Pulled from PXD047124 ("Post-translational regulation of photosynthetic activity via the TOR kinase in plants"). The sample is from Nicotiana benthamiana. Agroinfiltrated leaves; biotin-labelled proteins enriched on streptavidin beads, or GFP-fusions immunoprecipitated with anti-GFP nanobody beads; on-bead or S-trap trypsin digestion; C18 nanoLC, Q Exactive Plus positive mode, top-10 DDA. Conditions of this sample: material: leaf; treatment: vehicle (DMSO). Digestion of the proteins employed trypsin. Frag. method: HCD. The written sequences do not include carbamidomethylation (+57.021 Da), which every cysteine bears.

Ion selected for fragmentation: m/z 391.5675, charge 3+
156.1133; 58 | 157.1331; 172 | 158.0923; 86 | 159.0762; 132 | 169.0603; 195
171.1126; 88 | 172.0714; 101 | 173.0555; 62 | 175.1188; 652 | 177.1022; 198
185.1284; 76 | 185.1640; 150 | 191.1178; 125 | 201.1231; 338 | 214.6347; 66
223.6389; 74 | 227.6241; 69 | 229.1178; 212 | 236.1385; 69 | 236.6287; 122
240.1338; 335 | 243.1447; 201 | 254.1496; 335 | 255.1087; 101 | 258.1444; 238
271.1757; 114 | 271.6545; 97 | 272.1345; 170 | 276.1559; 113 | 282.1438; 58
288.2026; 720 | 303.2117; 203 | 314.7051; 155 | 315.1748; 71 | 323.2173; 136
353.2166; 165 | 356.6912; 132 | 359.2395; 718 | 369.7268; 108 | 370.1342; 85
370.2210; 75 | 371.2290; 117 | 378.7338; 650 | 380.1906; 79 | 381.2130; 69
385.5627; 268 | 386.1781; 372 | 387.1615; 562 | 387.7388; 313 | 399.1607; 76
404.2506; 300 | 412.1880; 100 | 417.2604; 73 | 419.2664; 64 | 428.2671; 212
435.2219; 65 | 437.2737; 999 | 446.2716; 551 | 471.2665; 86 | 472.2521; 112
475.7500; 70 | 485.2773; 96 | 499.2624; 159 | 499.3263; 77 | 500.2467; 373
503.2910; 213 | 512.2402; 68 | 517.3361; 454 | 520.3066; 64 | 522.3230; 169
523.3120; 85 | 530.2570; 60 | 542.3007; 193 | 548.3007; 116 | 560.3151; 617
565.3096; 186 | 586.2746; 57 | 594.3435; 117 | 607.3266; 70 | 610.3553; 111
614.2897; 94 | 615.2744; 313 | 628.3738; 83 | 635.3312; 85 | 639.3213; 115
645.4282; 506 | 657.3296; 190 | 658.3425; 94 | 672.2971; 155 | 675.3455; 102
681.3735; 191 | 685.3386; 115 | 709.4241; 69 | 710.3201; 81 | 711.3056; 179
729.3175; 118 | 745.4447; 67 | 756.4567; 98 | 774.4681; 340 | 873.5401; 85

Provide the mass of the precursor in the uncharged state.
1171.681 Da, where the mass equals 3 times (m/z − 1.00728).

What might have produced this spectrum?
EGIVEKIKEK (prob. 99%)

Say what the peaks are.
- y_2, 276.1559
- y_3, 404.2506
- y_4, 517.3361
- y_5, 645.4282
- y_5++, 323.2173
- y_6, 774.4681
- y_6++, 387.7388
- y_7, 873.5401
- y_7++, 437.2737
- y_9++, 522.3230
- y_2-H2O, 258.1444
- y_4-H2O, 499.3263
- y_5-NH3++, 314.7051
- y_6-H2O, 756.4567
- y_6-H2O++, 378.7338
- y_7-H2O++, 428.2671
- b_2-H2O, 169.0603
- b_3-H2O, 282.1438
- b_4-H2O, 381.2130
- a_2, 159.0762
- precursor-H2O+++, 385.5627
- internal EKI-H2O, 353.2166
- internal EKI, 371.2290

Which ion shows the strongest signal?
m/z 437.2737: y_7++, the last 7 residues (VEKIKEK), charge 2+.

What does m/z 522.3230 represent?
You are looking at y_9++ at m/z 522.3230, which corresponds to the last 9 residues (GIVEKIKEK), charge 2+.

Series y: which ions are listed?
y2, y3, y4, y5, y6, y7 and y9.

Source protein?
DNA topoisomerase 1 (LOC104238721, A0A1U7XX14, Nicotiana sylvestris), residues 50 to 59 (other genes whose proteins hold it: 1).